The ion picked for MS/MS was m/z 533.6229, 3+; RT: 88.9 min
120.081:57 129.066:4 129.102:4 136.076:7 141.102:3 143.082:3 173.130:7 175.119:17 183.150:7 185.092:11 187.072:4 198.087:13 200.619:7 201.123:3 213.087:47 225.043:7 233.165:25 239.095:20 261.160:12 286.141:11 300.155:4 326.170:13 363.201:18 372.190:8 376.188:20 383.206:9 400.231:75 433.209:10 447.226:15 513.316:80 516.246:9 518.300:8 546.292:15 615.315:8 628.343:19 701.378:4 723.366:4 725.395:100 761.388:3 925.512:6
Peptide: FLDAVQSLPDLPAGR
Assignment confidence: firm, 99%
Competing matches: n/a
PTMs: none | Intensity explained: 85% | From protein: 2-methylcitrate dehydratase (Pden_1348, A1B1Q8) | Species: Paracoccus denitrificans | Residues whose order the peaks leave open: F1-L2, P12-G14
Marked peaks: y_7 at 725.395; y_5 at 513.316; y_4 at 400.231; immonium F at 120.081; internal PD at 213.087; a_2 at 233.165; b_3 at 376.188; y_6 at 628.343; y_7^2+ at 363.201; y_1 at 175.119; b_5 at 546.292; b_4 at 447.226; internal LPD at 326.170; b_2 at 261.160; internal DAV at 286.141; internal PD-CO at 185.092; y_4-NH3 at 383.206; a_5 at 518.300; y_4^2+ at 200.619; internal SL-CO at 173.130; y_9 at 925.512; internal LDA at 300.155; internal AG at 129.066; internal DA at 187.072; internal SL at 201.123; b_7 at 761.388

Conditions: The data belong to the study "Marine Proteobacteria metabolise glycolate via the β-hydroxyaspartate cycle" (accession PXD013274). The sample was obtained from Paracoccus denitrificans PD1222. Sample details: strain: PD1222; material: cells; time: mid-exponential phase; extract: SDS lysate, tryptic peptides (SP3). For digestion, trypsin was used. Instrument | Q Exactive.